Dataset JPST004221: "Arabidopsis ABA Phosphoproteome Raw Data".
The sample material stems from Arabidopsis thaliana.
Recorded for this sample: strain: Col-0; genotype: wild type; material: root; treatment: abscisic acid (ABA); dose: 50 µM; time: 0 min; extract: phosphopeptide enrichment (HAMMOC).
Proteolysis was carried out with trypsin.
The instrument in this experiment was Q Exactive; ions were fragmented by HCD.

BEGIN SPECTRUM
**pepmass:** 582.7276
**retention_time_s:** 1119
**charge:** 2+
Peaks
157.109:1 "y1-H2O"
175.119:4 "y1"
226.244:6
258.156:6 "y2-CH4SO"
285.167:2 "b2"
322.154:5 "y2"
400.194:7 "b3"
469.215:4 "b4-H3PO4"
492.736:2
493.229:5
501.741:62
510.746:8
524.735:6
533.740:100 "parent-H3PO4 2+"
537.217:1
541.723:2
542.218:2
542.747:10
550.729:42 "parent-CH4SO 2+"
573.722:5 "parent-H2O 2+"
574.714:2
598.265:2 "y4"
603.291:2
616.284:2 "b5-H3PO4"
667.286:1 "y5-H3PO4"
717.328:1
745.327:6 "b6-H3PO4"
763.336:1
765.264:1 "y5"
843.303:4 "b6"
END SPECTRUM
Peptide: RQDS[Phospho]FEM[Oxidation]R
Certainty: confident
Other possibilities: none
Error: -2.1 ppm
Intensity explained: 64%
Bond coverage: 5 of 7
Precursor neutral mass: 1163.441 Da